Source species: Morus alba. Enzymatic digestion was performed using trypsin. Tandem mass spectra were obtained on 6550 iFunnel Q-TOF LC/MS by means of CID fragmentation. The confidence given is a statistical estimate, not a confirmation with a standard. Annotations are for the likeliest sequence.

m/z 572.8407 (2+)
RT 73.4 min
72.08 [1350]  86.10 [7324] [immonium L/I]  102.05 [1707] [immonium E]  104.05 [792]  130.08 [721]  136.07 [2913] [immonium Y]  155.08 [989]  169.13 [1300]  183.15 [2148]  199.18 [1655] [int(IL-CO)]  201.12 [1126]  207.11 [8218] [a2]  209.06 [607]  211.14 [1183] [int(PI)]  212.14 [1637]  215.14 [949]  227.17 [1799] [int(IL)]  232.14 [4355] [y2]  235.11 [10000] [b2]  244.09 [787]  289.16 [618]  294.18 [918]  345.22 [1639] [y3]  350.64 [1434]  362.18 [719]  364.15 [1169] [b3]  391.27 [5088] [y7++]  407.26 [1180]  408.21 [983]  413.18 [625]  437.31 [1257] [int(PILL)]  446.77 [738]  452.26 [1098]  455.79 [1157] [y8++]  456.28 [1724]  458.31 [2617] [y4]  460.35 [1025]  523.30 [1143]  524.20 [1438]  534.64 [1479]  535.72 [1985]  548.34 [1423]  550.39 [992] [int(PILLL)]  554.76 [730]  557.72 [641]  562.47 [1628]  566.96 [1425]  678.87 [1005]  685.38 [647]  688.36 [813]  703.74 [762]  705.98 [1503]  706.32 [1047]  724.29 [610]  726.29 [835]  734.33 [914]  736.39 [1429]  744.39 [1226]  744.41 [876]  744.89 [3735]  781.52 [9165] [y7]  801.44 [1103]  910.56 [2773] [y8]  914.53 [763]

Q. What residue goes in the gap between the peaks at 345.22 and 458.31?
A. The gap amounts to 113.09; the matching residue is leucine or isoleucine (L/I) at residue mass 113.08.

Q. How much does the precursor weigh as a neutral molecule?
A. Subtract 1.00728 from the m/z and multiply the result by 2: 1143.667 Da.

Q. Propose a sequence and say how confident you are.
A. AYEPILLLGR
P(correct): 0.99

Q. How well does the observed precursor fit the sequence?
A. We calculate m/z 572.8399, so the error is +1.4 ppm.

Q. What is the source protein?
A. 40S ribosomal protein S16 (L484_027503, W9S673, Morus notabilis), residues 50 to 59.

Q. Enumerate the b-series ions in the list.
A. b2 and b3.

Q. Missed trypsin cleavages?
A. Count: 0.